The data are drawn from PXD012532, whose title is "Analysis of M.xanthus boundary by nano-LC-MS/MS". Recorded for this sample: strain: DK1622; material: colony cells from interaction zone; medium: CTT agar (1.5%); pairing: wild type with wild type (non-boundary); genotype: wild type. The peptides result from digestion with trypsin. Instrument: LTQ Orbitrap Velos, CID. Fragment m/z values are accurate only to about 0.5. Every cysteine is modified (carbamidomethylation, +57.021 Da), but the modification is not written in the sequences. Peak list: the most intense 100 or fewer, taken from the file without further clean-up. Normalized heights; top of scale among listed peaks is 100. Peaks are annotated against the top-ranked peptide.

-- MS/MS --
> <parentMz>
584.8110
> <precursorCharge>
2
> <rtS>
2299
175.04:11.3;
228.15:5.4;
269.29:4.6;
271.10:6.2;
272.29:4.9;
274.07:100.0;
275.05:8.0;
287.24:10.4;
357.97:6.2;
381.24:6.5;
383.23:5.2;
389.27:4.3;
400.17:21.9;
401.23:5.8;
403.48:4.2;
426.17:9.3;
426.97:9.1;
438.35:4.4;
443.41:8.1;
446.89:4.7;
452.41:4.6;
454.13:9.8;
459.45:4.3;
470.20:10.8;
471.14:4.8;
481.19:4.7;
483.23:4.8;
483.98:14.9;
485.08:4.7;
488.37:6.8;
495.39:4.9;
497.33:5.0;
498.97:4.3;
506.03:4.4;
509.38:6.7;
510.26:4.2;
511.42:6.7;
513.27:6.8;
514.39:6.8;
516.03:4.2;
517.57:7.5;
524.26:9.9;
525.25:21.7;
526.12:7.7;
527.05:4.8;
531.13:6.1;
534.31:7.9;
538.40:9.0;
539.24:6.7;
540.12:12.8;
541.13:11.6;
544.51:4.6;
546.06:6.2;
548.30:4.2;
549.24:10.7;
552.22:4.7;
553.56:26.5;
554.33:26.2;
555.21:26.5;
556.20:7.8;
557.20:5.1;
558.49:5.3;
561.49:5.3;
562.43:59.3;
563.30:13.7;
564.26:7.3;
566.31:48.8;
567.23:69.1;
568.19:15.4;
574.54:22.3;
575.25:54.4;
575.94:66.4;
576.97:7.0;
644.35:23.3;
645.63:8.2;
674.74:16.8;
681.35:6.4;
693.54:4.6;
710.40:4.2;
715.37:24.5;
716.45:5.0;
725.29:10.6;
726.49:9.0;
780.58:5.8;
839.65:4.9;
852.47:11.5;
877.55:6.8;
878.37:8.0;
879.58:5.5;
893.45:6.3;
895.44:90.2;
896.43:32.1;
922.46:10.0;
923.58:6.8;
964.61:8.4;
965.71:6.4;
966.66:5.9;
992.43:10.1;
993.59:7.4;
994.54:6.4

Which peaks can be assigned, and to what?
274.07 [y2]; 389.27 [y3]; 488.37 [y4]; 644.35 [y6]; 715.37 [y7]; 852.47 [y8]; 483.98 [y9^2+]; 454.13 [b4]; 525.25 [b5]; 681.35 [b7]; 895.44 [b9]; 470.20 [y4-H2O]; 878.37 [b9-NH3]; 426.17 [a4]; 175.04 [a2 or y1]; 575.94 [prec-H2O^2+]; 526.12 [b5 iso1]; 716.45 [y7 iso1]; 896.43 [b9 iso1]

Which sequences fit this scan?
TTNHAGVVDVR [firm]

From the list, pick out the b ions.
b4, b5, b7 and b9.

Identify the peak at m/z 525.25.
The ion b5 gives the peak at m/z 525.25; it corresponds to the first 5 residues (TTNHA), charge 1+.

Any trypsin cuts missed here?
No site was missed.

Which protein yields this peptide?
Uncharacterized protein (MXAN_4211, Q1D4N7), residues 219 to 229.